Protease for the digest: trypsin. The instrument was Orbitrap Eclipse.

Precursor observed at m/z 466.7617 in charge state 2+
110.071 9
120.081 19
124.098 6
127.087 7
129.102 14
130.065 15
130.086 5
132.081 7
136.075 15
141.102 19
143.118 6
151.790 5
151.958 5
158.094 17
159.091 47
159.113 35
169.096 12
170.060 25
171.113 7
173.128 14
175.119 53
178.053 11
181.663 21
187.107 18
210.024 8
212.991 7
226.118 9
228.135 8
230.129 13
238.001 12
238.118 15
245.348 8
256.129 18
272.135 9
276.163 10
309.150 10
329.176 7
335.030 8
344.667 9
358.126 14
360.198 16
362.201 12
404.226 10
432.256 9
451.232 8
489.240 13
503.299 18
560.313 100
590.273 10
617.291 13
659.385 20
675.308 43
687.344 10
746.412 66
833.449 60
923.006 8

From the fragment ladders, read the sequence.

Since the precursor at m/z 466.7617 has charge 2+, its neutral mass is 931.509 Da.

Reading from the C-terminal end, the y series starts at water plus a proton (19.018):
y1 175.119: +156.101 = R
y2 276.163: +101.044 = T
y3 404.226: +128.063 = Q
y4 503.299: +99.073 = V
y5 560.313: +57.014 = G
y6 659.385: +99.072 = V
y7 746.412: +87.027 = S
y8 833.449: +87.037 = S
Last y ion to whole peptide (MH+): 99.07 = V

The match is VSSVGVQTR (calculated mass 931.509 Da).

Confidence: 99%
Assignments: 175.119 (y1) | 276.163 (y2) | 404.226 (y3) | 503.299 (y4) | 560.313 (y5) | 659.385 (y6) | 746.412 (y7) | 833.449 (y8) | 187.107 (b2) | 158.094 (y1-NH3) | 169.096 (b2-H2O) | 256.129 (b3-H2O) | 159.113 (a2) | 228.135 (internal-VQ)